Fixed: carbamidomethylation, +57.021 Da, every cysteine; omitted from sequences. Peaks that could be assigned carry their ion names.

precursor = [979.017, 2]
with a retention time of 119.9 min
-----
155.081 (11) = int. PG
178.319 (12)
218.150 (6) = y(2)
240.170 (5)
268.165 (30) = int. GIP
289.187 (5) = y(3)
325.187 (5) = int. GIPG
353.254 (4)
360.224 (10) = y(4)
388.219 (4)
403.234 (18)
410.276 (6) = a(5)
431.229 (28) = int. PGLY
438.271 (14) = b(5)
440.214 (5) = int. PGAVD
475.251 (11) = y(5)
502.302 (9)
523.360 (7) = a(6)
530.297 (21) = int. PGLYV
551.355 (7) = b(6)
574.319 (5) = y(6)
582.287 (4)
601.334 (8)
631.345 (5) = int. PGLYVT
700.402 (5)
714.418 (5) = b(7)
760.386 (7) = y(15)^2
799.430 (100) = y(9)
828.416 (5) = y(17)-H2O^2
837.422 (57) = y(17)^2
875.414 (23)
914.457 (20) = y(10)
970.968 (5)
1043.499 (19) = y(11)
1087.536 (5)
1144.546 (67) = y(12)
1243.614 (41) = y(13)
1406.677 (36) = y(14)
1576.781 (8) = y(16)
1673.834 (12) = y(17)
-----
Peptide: IGIPGLYVTEDPGAVDAAAK
Match probability: 99%
PTMs: none; Formula: C88H141N21O29; Theoretical neutral mass: 1956.0204 Da; Bonds covered: 14 of 19; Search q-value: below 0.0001; Stretches of unproven order: I1-I3, P12-A14, A19-K20

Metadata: Sample conditions: organism: Homo sapiens; method: Orbitrap Fusion Lumos, trypsin digest, EThcD. Proteolytic enzyme: trypsin. The technique used to fragment the peptides was HCD.